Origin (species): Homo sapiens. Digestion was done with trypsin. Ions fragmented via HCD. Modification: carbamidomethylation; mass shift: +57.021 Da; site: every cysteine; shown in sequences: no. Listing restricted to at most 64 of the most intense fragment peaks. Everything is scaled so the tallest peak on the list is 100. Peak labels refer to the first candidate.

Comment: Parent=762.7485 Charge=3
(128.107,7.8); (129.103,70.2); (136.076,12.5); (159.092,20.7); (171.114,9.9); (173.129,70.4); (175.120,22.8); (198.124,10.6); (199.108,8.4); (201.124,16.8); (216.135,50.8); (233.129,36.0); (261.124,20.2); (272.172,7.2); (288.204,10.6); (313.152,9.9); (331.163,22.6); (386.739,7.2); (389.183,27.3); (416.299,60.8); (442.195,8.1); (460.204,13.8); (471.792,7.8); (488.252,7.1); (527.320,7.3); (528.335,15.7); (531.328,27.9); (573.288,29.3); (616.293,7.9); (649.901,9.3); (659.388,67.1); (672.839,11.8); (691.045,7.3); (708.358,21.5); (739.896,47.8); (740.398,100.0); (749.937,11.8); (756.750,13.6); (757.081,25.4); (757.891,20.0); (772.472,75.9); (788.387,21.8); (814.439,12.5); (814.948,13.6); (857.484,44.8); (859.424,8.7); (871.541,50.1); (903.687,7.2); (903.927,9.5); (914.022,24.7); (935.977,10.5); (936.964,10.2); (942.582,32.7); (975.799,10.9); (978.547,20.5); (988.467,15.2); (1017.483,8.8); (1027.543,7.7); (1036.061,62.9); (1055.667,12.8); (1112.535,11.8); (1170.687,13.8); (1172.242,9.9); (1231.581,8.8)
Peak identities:
- y1 +R, 175.120
- y2 +L, 288.204
- y3 +K, 416.299
- y4 +D, 531.328
- y5 +Q, 659.388
- y6 +L, 772.472
- y6(2+), 386.739
- y7 +V, 871.541
- y8 +A, 942.582
- y8(2+), 471.792
- y9 +L, 1055.667
- y9(2+), 528.335
- y10 +D, 1170.687
- y11(2+) +K, 649.901
- y13(2+) +AE, 749.937
- y15(2+) +SQ, 857.484
- y16(2+) +L, 914.022
- y17(2+) +E, 978.547
- y18(2+) +D, 1036.061
- y18(3+), 691.045
- b2 +SK, 216.135
- b3 +D, 331.163
- b4 +E, 460.204
- b5 +L, 573.288
- b7 +SQ, 788.387
- b8 +A, 859.424
- b9 +E, 988.467
- b11 +KD, 1231.581
- b11(2+), 616.293
- b12(2+) +L, 672.839
- b13(2+) +A, 708.358
- b14(2+) +V, 757.891
- b15(2+) +L, 814.439
- b17(2+) +QD, 935.977
- y18-NH3(2+), 1027.543
- b2-H2O, 198.124
- b2-NH3, 199.108
- b3-H2O, 313.152
- b4-H2O, 442.195
- precursor-H2O(3+), 756.750
- precursor-NH3(3+), 757.081
- int(AV), 171.114
- int(LS-CO), 173.129
- int(LS), 201.124
Best candidate: SKDELSQAEKDLAVLQDKLR (99%)
Modified residues: none
Chemical formula: C97H168N28O35
Calculated monoisotopic mass: 2285.2227 Da
Mass error: +0.4 ppm
Intensity explained: 70%
Backbone bonds with an ion: 17 of 19
From protein: Disabled homolog 2-interacting protein (DAB2IP, Q5VWQ8)
Residues: 1031-1050
Organism: Homo sapiens
Measured neutral mass: 2285.224 Da
Order not shown by the fragments: S1-K2, S6-Q7